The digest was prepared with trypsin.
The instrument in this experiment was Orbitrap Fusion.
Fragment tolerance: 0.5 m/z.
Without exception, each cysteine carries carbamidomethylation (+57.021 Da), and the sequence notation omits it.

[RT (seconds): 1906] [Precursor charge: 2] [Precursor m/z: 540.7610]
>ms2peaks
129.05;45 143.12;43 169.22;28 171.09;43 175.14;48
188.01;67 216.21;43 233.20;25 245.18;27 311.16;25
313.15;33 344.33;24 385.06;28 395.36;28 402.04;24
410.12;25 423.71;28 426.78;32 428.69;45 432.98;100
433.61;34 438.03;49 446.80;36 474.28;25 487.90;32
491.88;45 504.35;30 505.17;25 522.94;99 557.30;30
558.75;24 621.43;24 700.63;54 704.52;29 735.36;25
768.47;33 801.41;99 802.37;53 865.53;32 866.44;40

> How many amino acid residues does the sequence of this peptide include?
Residues: 9.

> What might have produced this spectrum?
- NTPFM(+15.99)LADR, probability 0.98

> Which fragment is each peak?
m/z 175.14: y1
m/z 216.21: b2
m/z 311.16: y5++
m/z 313.15: b3
m/z 344.33: y3-NH3
m/z 385.06: y6++
m/z 433.61: y7++
m/z 474.28: y4
m/z 621.43: y5
m/z 768.47: y6
m/z 865.53: y7

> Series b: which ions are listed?
b2 and b3.

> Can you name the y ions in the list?
y1, y4, y5, y6 and y7.